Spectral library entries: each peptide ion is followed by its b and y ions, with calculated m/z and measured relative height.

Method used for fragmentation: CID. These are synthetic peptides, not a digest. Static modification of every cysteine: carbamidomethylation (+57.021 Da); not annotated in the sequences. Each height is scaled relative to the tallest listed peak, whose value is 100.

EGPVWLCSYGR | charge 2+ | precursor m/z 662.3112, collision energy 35
187.071 [0.1] [b2] 232.140 [5.5] [y2] 284.124 [0.9] [b3] 321.637 [0.2] [y5++] 378.179 [0.2] [y6++]
383.193 [7.1] [b4] 395.204 [7.0] [y3] 471.219 [4.6] [y7++] 482.236 [22.9] [y4] 569.272 [49.8] [b5]
569.279 [49.8] [y9++] 597.790 [5.0] [y10++] 642.266 [69.6] [y5] 682.356 [8.9] [b6] 755.350 [100.0] [y6]
842.387 [3.6] [b7] 929.419 [2.1] [b8] 941.430 [84.0] [y7] 1040.498 [2.2] [y8] 1092.482 [3.1] [b9]
1137.551 [1.2] [y9] 1149.503 [1.8] [b10] 1194.572 [0.1] [y10]

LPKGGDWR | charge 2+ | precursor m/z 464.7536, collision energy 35
175.119 [1.2] [y1] 211.144 [2.4] [b2] 227.145 [0.7] [b5++] 284.658 [0.1] [b6++] 339.239 [4.0] [b3]
359.685 [41.8] [y6++] 361.198 [100.0] [y2] 396.261 [0.6] [b4] 408.212 [28.3] [y7++] 453.282 [1.1] [b5]
476.225 [0.3] [y3] 533.247 [1.3] [y4] 568.309 [77.4] [b6] 590.268 [14.8] [y5] 718.363 [7.7] [y6]
754.388 [0.8] [b7] 815.416 [1.1] [y7]

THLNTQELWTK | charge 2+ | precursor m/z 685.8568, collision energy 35
239.114 [29.5] [b2] 248.160 [4.9] [y2] 284.148 [0.3] [b5++] 338.687 [0.1] [y5++] 348.177 [0.3] [b6++]
352.198 [24.1] [b3] 412.698 [0.3] [b7++] 434.240 [13.7] [y3] 453.240 [0.3] [y7++] 466.241 [5.9] [b4]
469.241 [0.5] [b8++] 510.261 [0.2] [y8++] 547.324 [13.1] [y4] 562.280 [1.7] [b9++] 566.803 [0.4] [y9++]
567.289 [3.3] [b5] 612.804 [4.3] [b10++] 635.333 [32.6] [y10++] 695.347 [2.3] [b6] 804.425 [8.3] [y6]
824.390 [10.5] [b7] 905.473 [15.2] [y7] 937.474 [18.2] [b8] 1019.516 [63.0] [y8] 1123.553 [18.8] [b9]
1132.600 [100.0] [y9] 1224.601 [5.6] [b10] 1269.659 [0.1] [y10]

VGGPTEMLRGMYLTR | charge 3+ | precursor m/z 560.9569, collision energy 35
157.097 [0.1] [b2] 175.119 [0.9] [y1] 195.129 [0.2] [y3++] 214.119 [1.7] [b3] 276.167 [1.6] [y2]
311.171 [0.8] [b4] 342.181 [0.6] [y5++] 370.692 [0.4] [y6++] 389.251 [2.9] [y3] 412.219 [1.2] [b5]
448.742 [3.9] [y7++] 471.247 [2.4] [b9++] 499.758 [1.4] [b10++] 505.284 [4.4] [y8++] 541.262 [1.4] [b6]
552.314 [12.8] [y4] 565.278 [1.2] [b11++] 570.804 [11.8] [y9++] 635.326 [7.9] [y10++] 646.810 [1.7] [b12++]
672.302 [0.8] [b7] 683.354 [1.5] [y5] 685.850 [8.6] [y11++] 703.352 [1.9] [b13++] 734.376 [23.4] [y12++]
740.376 [4.3] [y6] 753.876 [2.8] [b14++] 762.887 [58.5] [y13++] 785.386 [1.2] [b8] 791.397 [100.0] [y14++]
896.477 [0.2] [y7] 941.487 [0.1] [b9] 998.509 [0.1] [b10] 1009.561 [0.1] [y8] 1129.549 [0.1] [b11]
1140.602 [0.1] [y9]

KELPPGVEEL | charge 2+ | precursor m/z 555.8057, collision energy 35
258.145 [3.9] [b2] 261.145 [4.2] [y2] 283.171 [0.2] [b5++] 361.216 [0.9] [b7++] 371.229 [79.8] [b3]
390.187 [18.7] [y3] 468.282 [8.6] [b4] 490.258 [38.9] [b9++] 546.277 [13.6] [y5] 565.334 [1.2] [b5]
622.356 [1.5] [b6] 643.330 [6.2] [y6] 721.424 [40.0] [b7] 740.383 [100.0] [y7] 850.467 [15.1] [b8]
853.467 [2.9] [y8] 979.509 [6.9] [b9] 982.509 [0.2] [y9]

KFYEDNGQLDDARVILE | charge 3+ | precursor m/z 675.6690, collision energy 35
220.121 [0.1] [b3++] 261.145 [8.9] [y2] 276.171 [0.4] [b2] 284.642 [0.1] [b4++] 315.203 [0.1] [y5++]
342.155 [0.1] [b5++] 374.229 [0.8] [y3] 399.177 [0.2] [b6++] 408.235 [0.1] [y7++] 427.688 [0.4] [b7++]
439.234 [0.3] [b3] 465.748 [0.4] [y8++] 473.297 [1.2] [y4] 491.717 [1.2] [b8++] 522.290 [1.8] [y9++]
548.259 [2.1] [b9++] 568.277 [0.7] [b4] 586.320 [0.5] [y10++] 605.772 [2.0] [b10++] 614.830 [0.9] [y11++]
629.398 [1.5] [y5] 683.304 [0.3] [b5] 698.804 [0.8] [b12++] 700.435 [1.3] [y6] 729.365 [0.4] [y13++]
776.855 [6.1] [b13++] 793.886 [0.3] [y14++] 797.346 [0.8] [b6] 815.462 [1.7] [y7] 826.389 [13.9] [b14++]
854.368 [0.7] [b7] 875.418 [1.4] [y15++] 882.931 [100.0] [b15++] 930.489 [6.7] [y8] 939.473 [82.5] [b16++]
948.952 [2.3] [y16++] 982.427 [2.1] [b8] 1043.573 [1.0] [y9] 1095.510 [0.3] [b9] 1171.632 [0.1] [y10]
1210.537 [0.1] [b10] 1325.564 [0.1] [b11]

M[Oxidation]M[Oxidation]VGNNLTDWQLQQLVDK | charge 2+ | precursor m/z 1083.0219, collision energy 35
361.208 [10.7] [y3] 394.146 [5.5] [b3] 451.168 [2.1] [b4] 474.292 [19.3] [y4] 565.211 [15.6] [b5]
579.319 [1.0] [y9++] 602.351 [23.4] [y5] 679.254 [9.5] [b6] 687.357 [0.5] [y11++] 730.409 [37.5] [y6]
792.338 [20.5] [b7] 843.493 [66.5] [y7] 886.452 [1.6] [y15++] 893.386 [21.1] [b8] 935.987 [27.6] [y16++]
971.552 [53.8] [y8] 1008.412 [53.2] [b9] 1009.504 [23.6] [y17++] 1157.631 [100.0] [y9] 1194.492 [15.8] [b10]
1272.658 [75.5] [y10] 1322.550 [20.0] [b11] 1373.706 [97.3] [y11] 1435.634 [19.8] [b12] 1486.790 [37.0] [y12]
1563.693 [24.5] [b13] 1600.833 [30.3] [y13] 1691.752 [12.0] [b14] 1714.876 [8.2] [y14] 1771.897 [36.7] [y15]
1804.836 [13.9] [b15] 1870.966 [19.1] [y16] 1903.904 [15.9] [b16]

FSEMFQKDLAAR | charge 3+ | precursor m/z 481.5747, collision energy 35
159.100 [0.9] [y3++] 175.119 [0.5] [y1] 235.108 [8.8] [b2] 246.156 [1.6] [y2] 273.156 [7.4] [y5++]
317.193 [14.6] [y3] 337.203 [5.7] [y6++] 364.150 [8.6] [b3] 401.233 [2.8] [y7++] 430.277 [8.8] [y4]
449.710 [4.1] [b7++] 474.767 [100.0] [y8++] 495.191 [1.9] [b4] 507.223 [8.6] [b8++] 540.287 [23.0] [y9++]
545.304 [6.0] [y5] 563.766 [17.8] [b9++] 599.284 [5.1] [b10++] 604.808 [78.1] [y10++] 648.324 [49.0] [y11++]
673.399 [1.8] [y6] 770.318 [1.5] [b6] 801.458 [0.2] [y7] 898.413 [0.3] [b7] 1013.440 [1.0] [b8]
1197.561 [0.2] [b10]

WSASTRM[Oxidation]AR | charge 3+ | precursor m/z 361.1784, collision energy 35
175.119 [7.1] [y1] 197.099 [0.5] [y3++] 246.156 [5.0] [y2] 274.119 [10.1] [b2] 275.150 [6.5] [y4++]
325.674 [12.7] [y5++] 345.156 [8.5] [b3] 345.172 [8.5] [b6++] 369.190 [23.8] [y6++] 393.191 [5.9] [y3]
404.708 [89.7] [y7++] 418.690 [3.2] [b7++] 448.224 [100.0] [y8++] 454.208 [4.6] [b8++] 533.235 [3.3] [b5]
549.293 [0.6] [y4] 650.340 [0.4] [y5] 808.409 [0.2] [y7] 836.372 [0.1] [b7]

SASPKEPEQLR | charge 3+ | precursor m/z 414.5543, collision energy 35
159.076 [34.7] [b2] 175.119 [2.1] [y1] 208.634 [2.1] [y3++] 236.132 [0.1] [b5++] 246.108 [15.3] [b3]
288.203 [6.0] [y2] 300.653 [0.6] [b6++] 343.161 [0.4] [b4] 349.179 [0.2] [b7++] 386.203 [0.8] [y6++]
413.701 [0.1] [b8++] 416.262 [8.9] [y3] 471.256 [0.2] [b5] 477.730 [1.1] [b9++] 498.777 [100.0] [y8++]
534.272 [20.5] [b10++] 545.304 [1.5] [y4] 577.812 [2.4] [y10++] 600.299 [2.5] [b6] 642.357 [3.4] [y5]
697.352 [0.1] [b7] 771.400 [1.7] [y6] 826.394 [0.3] [b8] 899.495 [0.1] [y7] 954.453 [0.1] [b9]

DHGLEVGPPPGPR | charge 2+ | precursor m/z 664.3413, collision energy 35
253.093 [28.5] [b2] 272.172 [2.1] [y2] 310.115 [13.0] [b3] 326.158 [0.3] [b6++] 329.193 [1.4] [y3]
339.190 [0.6] [y7++] 403.196 [1.1] [b8++] 423.199 [15.1] [b4] 426.246 [6.2] [y4] 453.246 [2.4] [y9++]
500.248 [1.1] [b10++] 523.299 [6.9] [y5] 552.241 [38.6] [b5] 577.285 [1.2] [b12++] 606.828 [39.9] [y12++]
620.352 [75.0] [y6] 651.310 [66.1] [b6] 677.373 [100.0] [y7] 708.331 [49.4] [b7] 776.441 [52.1] [y8]
805.384 [5.5] [b8] 902.437 [2.8] [b9] 905.484 [41.0] [y9] 999.489 [1.4] [b10] 1018.568 [10.6] [y10]
1056.511 [2.5] [b11] 1075.589 [55.2] [y11] 1153.564 [2.4] [b12]

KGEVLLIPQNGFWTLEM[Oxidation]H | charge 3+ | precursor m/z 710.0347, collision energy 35
207.621 [0.1] [b4++] 216.581 [0.1] [y3++] 264.163 [0.1] [b5++] 303.112 [2.4] [y2] 315.166 [0.3] [b3]
323.647 [0.6] [y5++] 414.235 [8.3] [b4] 416.687 [0.4] [y6++] 425.773 [0.4] [b8++] 432.155 [9.0] [y3]
518.732 [2.2] [y8++] 527.319 [5.8] [b5] 545.239 [15.9] [y4] 546.824 [5.4] [b10++] 575.335 [10.4] [b11++]
575.753 [10.4] [y9++] 640.403 [31.6] [b6] 646.286 [35.6] [y5] 648.869 [18.4] [b12++] 688.309 [57.0] [y11++]
741.909 [16.1] [b13++] 744.851 [10.9] [y12++] 753.487 [100.0] [b7] 792.433 [16.9] [b14++] 801.393 [2.5] [y13++]
832.366 [57.5] [y6] 848.975 [9.9] [b15++] 857.935 [1.7] [y14++] 907.469 [0.4] [y15++] 913.496 [5.6] [b16++]
978.598 [7.1] [b9] 979.434 [10.6] [y7] 987.014 [2.9] [b17++] 1000.501 [0.7] [y17++] 1036.456 [7.7] [y8]
1092.641 [2.5] [b10] 1149.663 [4.2] [b11] 1150.499 [7.6] [y9] 1278.557 [0.5] [y10] 1296.731 [5.7] [b12]
1375.610 [1.2] [y11] 1482.810 [0.1] [b13] 1488.694 [0.1] [y12] 1583.858 [0.1] [b14]

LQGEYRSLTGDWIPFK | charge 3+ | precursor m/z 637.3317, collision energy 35
196.121 [0.1] [y3++] 242.150 [5.9] [b2] 294.181 [0.4] [y2] 299.171 [0.4] [b3] 374.193 [0.3] [b6++]
391.234 [4.3] [y3] 417.709 [0.5] [b7++] 428.214 [0.8] [b4] 431.727 [0.1] [y7++] 474.251 [3.2] [b8++]
482.250 [1.6] [y8++] 504.318 [1.1] [y4] 524.775 [2.3] [b9++] 538.792 [0.2] [y9++] 553.285 [0.7] [b10++]
582.308 [0.1] [y10++] 591.277 [0.1] [b5] 610.799 [1.2] [b11++] 660.359 [0.9] [y11++] 690.397 [3.0] [y5]
703.839 [1.1] [b12++] 741.891 [7.7] [y12++] 747.378 [0.3] [b6] 760.381 [3.3] [b13++] 805.424 [1.4] [y6]
806.412 [2.9] [y13++] 808.907 [0.3] [b14++] 834.410 [0.6] [b7] 834.923 [100.0] [y14++] 862.446 [3.9] [y7]
882.441 [0.7] [b15++] 898.952 [5.2] [y15++] 947.495 [1.2] [b8] 963.493 [5.9] [y8] 1048.542 [0.1] [b9]
1076.578 [0.1] [y9] 1105.564 [0.1] [b10] 1163.609 [0.1] [y10] 1220.591 [0.1] [b11] 1406.670 [0.1] [b12]
1519.754 [0.1] [b13]